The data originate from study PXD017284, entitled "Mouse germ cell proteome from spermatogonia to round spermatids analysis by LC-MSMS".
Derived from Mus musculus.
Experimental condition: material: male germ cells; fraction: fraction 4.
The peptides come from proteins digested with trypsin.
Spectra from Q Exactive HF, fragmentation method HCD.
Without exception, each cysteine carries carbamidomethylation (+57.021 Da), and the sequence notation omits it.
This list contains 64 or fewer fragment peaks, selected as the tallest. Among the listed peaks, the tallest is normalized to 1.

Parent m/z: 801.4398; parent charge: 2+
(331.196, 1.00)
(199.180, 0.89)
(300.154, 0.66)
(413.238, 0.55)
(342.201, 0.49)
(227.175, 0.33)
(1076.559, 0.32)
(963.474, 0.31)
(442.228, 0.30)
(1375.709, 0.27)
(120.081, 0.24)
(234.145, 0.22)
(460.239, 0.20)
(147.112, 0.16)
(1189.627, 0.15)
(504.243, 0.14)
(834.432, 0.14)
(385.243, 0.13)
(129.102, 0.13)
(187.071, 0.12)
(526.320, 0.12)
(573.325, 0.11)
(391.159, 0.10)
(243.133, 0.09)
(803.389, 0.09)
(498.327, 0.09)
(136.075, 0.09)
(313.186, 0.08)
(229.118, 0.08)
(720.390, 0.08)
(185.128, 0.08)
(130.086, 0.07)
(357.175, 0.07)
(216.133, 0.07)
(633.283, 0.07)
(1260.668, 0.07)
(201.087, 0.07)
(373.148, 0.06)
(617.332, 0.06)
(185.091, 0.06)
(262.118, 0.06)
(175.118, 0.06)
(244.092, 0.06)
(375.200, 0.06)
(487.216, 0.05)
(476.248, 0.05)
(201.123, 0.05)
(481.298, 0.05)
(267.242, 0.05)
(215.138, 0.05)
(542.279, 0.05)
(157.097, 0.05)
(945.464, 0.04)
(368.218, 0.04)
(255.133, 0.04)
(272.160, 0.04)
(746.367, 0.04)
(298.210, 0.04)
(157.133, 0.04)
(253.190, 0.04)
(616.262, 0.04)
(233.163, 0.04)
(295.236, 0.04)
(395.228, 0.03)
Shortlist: {"LIDALIENFLEPSK": "99%"}
PTMs: none; Elemental formula: C74H120N16O23; Calculated mass: 1600.8712 Da; Error: -3.9 ppm; Intensity explained: 88%; Backbone bonds with an ion: 12 of 13; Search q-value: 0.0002; Observed mass: 1600.865 Da
Peak annotations: y1 147.112; y2 234.145; y3 331.196; y4 460.239; y5 573.325; y6 720.390; y7 834.432; y8 963.474; y9 1076.559; y11 1260.668; y12 1375.709; b2 227.175; b3 342.201; b4 413.238; b5 526.320; y1-18 129.102; y1-17 130.086; y2-18 216.133; y3-18 313.186; y4-18 442.228; y8-18 945.464; b4-18 395.228; a2 199.180; a4 385.243; a5 498.327; internal PS-28 157.097; internal AL-28 157.133; internal PS 185.091; internal AL 185.128; internal DA 187.071; internal ID-28 201.123; internal IE-28 215.138; internal ID 229.118; internal IE 243.133; internal EN 244.092; internal NF 262.118; internal ALI 298.210; internal IDA 300.154; internal IEN 357.175; internal ENF-18 373.148; internal NFL 375.200; internal ENF 391.159; internal IENF 504.243; Imm-F 120.081